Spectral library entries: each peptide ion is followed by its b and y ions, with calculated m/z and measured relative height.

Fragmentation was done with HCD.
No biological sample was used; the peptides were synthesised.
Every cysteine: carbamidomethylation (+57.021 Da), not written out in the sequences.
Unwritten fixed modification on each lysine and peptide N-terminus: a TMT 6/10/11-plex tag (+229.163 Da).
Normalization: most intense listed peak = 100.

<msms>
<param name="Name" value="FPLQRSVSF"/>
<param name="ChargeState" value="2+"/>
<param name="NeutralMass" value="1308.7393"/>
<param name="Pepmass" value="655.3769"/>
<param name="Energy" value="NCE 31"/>
<msms>
<pt mz="166.086" intensity="3" ion="y1"/>
<pt mz="253.118" intensity="9" ion="y2"/>
<pt mz="377.239" intensity="45" ion="b1"/>
<pt mz="436.271" intensity="11" ion="b5++"/>
<pt mz="467.261" intensity="1" ion="y8++"/>
<pt mz="474.291" intensity="1" ion="b2"/>
<pt mz="479.787" intensity="7" ion="b6++"/>
<pt mz="529.321" intensity="9" ion="b7++"/>
<pt mz="572.837" intensity="13" ion="b8++"/>
<pt mz="587.375" intensity="9" ion="b3"/>
<pt mz="595.320" intensity="2" ion="y5"/>
<pt mz="715.434" intensity="8" ion="b4"/>
<pt mz="723.378" intensity="3" ion="y6"/>
<pt mz="836.462" intensity="2" ion="y7"/>
<pt mz="933.515" intensity="100" ion="y8"/>
<pt mz="1057.636" intensity="1" ion="b7"/>
</msms>
</msms>

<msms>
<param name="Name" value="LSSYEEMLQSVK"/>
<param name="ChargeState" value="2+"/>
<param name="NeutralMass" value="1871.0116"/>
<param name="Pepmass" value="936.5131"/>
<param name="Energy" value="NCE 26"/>
<msms>
<pt mz="343.254" intensity="57" ion="b1"/>
<pt mz="376.276" intensity="100" ion="y1"/>
<pt mz="430.286" intensity="22" ion="b2"/>
<pt mz="475.344" intensity="25" ion="y2"/>
<pt mz="517.318" intensity="20" ion="b3"/>
<pt mz="562.376" intensity="56" ion="y3"/>
<pt mz="680.382" intensity="22" ion="b4"/>
<pt mz="690.435" intensity="43" ion="y4"/>
<pt mz="803.519" intensity="29" ion="y5"/>
<pt mz="809.424" intensity="38" ion="b5"/>
<pt mz="934.559" intensity="39" ion="y6"/>
<pt mz="938.467" intensity="38" ion="b6"/>
<pt mz="1063.602" intensity="27" ion="y7"/>
<pt mz="1069.507" intensity="32" ion="b7"/>
<pt mz="1182.591" intensity="40" ion="b8"/>
<pt mz="1192.645" intensity="16" ion="y8"/>
<pt mz="1310.650" intensity="36" ion="b9"/>
<pt mz="1355.708" intensity="14" ion="y9"/>
<pt mz="1397.682" intensity="19" ion="b10"/>
<pt mz="1442.740" intensity="15" ion="y10"/>
<pt mz="1496.750" intensity="23" ion="b11"/>
<pt mz="1529.772" intensity="40" ion="y11"/>
</msms>
</msms>

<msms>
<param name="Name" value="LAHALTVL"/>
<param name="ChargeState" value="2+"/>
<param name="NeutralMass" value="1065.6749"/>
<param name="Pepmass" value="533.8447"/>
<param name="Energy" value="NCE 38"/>
<msms>
<pt mz="132.102" intensity="1" ion="y1"/>
<pt mz="231.170" intensity="5" ion="y2"/>
<pt mz="311.697" intensity="100" ion="b4++"/>
<pt mz="343.254" intensity="3" ion="b1"/>
<pt mz="368.239" intensity="25" ion="b5++"/>
<pt mz="414.291" intensity="22" ion="b2"/>
<pt mz="418.763" intensity="15" ion="b6++"/>
<pt mz="445.302" intensity="5" ion="y4"/>
<pt mz="468.297" intensity="2" ion="b7++"/>
<pt mz="551.350" intensity="30" ion="b3"/>
<pt mz="622.387" intensity="23" ion="b4"/>
<pt mz="735.471" intensity="6" ion="b5"/>
<pt mz="836.519" intensity="2" ion="b6"/>
</msms>
</msms>

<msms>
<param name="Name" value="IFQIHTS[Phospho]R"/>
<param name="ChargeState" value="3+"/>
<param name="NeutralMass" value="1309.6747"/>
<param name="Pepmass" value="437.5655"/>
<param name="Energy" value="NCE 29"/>
<msms>
<pt mz="175.119" intensity="12" ion="y1"/>
<pt mz="290.616" intensity="4" ion="y4++"/>
<pt mz="343.254" intensity="24" ion="b1"/>
<pt mz="434.766" intensity="14" ion="b5++"/>
<pt mz="443.165" intensity="3" ion="y3"/>
<pt mz="485.290" intensity="2" ion="b6++"/>
<pt mz="490.323" intensity="47" ion="b2"/>
<pt mz="580.224" intensity="6" ion="y4"/>
<pt mz="618.381" intensity="100" ion="b3"/>
<pt mz="693.308" intensity="2" ion="y5"/>
<pt mz="731.465" intensity="37" ion="b4"/>
</msms>
</msms>

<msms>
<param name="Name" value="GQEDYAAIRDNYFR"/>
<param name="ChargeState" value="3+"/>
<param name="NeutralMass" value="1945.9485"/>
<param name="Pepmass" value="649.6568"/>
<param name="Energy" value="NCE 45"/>
<msms>
<pt mz="175.119" intensity="75" ion="y1"/>
<pt mz="287.192" intensity="19" ion="b1"/>
<pt mz="322.187" intensity="11" ion="y2"/>
<pt mz="415.250" intensity="30" ion="b2"/>
<pt mz="435.714" intensity="1" ion="y6++"/>
<pt mz="485.251" intensity="8" ion="y3"/>
<pt mz="492.257" intensity="2" ion="y7++"/>
<pt mz="527.775" intensity="2" ion="y8++"/>
<pt mz="544.293" intensity="23" ion="b3"/>
<pt mz="563.294" intensity="2" ion="y9++"/>
<pt mz="599.294" intensity="36" ion="y4"/>
<pt mz="617.325" intensity="3" ion="b9++"/>
<pt mz="644.825" intensity="12" ion="y10++"/>
<pt mz="659.320" intensity="100" ion="b4"/>
<pt mz="674.838" intensity="8" ion="b10++"/>
<pt mz="714.321" intensity="13" ion="y5"/>
<pt mz="731.860" intensity="5" ion="b11++"/>
<pt mz="822.383" intensity="17" ion="b5"/>
<pt mz="893.420" intensity="10" ion="b6"/>
<pt mz="964.457" intensity="6" ion="b7"/>
<pt mz="1077.541" intensity="1" ion="b8"/>
</msms>
</msms>

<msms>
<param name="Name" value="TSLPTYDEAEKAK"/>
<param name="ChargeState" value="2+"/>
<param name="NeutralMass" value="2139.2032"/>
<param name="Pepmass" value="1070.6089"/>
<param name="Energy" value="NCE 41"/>
<msms>
<pt mz="331.218" intensity="37" ion="b1"/>
<pt mz="376.276" intensity="27" ion="y1"/>
<pt mz="418.250" intensity="100" ion="b2"/>
<pt mz="447.313" intensity="18" ion="y2"/>
<pt mz="531.334" intensity="40" ion="b3"/>
<pt mz="567.350" intensity="4" ion="y6++"/>
<pt mz="729.434" intensity="5" ion="b5"/>
<pt mz="804.571" intensity="18" ion="y3"/>
<pt mz="805.445" intensity="6" ion="y10++"/>
<pt mz="933.613" intensity="7" ion="y4"/>
<pt mz="1004.650" intensity="9" ion="y5"/>
<pt mz="1007.525" intensity="13" ion="b7"/>
<pt mz="1133.693" intensity="6" ion="y6"/>
<pt mz="1136.567" intensity="4" ion="b8"/>
<pt mz="1248.720" intensity="4" ion="y7"/>
<pt mz="1609.884" intensity="4" ion="y10"/>
</msms>
</msms>

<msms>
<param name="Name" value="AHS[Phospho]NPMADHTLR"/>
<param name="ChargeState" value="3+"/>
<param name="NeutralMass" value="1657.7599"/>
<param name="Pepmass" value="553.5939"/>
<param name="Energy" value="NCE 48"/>
<msms>
<pt mz="175.119" intensity="63" ion="y1"/>
<pt mz="219.637" intensity="35" ion="b2++"/>
<pt mz="263.658" intensity="6" ion="y4++"/>
<pt mz="288.203" intensity="17" ion="y2"/>
<pt mz="301.207" intensity="75" ion="b1"/>
<pt mz="303.136" intensity="4" ion="b3++"/>
<pt mz="321.172" intensity="3" ion="y5++"/>
<pt mz="356.690" intensity="2" ion="y6++"/>
<pt mz="360.157" intensity="8" ion="b4++"/>
<pt mz="389.251" intensity="22" ion="y3"/>
<pt mz="408.684" intensity="3" ion="b5++"/>
<pt mz="438.266" intensity="35" ion="b2"/>
<pt mz="526.310" intensity="100" ion="y4"/>
<pt mz="641.337" intensity="15" ion="y5"/>
<pt mz="712.374" intensity="34" ion="y6"/>
<pt mz="719.307" intensity="1" ion="b4"/>
<pt mz="843.414" intensity="15" ion="y7"/>
<pt mz="940.467" intensity="7" ion="y8"/>
</msms>
</msms>

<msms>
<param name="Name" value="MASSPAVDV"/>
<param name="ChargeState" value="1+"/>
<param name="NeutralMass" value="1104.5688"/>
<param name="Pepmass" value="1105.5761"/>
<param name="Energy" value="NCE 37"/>
<msms>
<pt mz="233.113" intensity="9" ion="y2"/>
<pt mz="332.182" intensity="3" ion="y3"/>
<pt mz="361.211" intensity="89" ion="b1"/>
<pt mz="432.248" intensity="83" ion="b2"/>
<pt mz="500.271" intensity="7" ion="y5"/>
<pt mz="519.280" intensity="100" ion="b3"/>
<pt mz="606.312" intensity="68" ion="b4"/>
<pt mz="703.365" intensity="3" ion="b5"/>
<pt mz="774.402" intensity="38" ion="b6"/>
<pt mz="873.470" intensity="9" ion="b7"/>
<pt mz="988.497" intensity="16" ion="b8"/>
</msms>
</msms>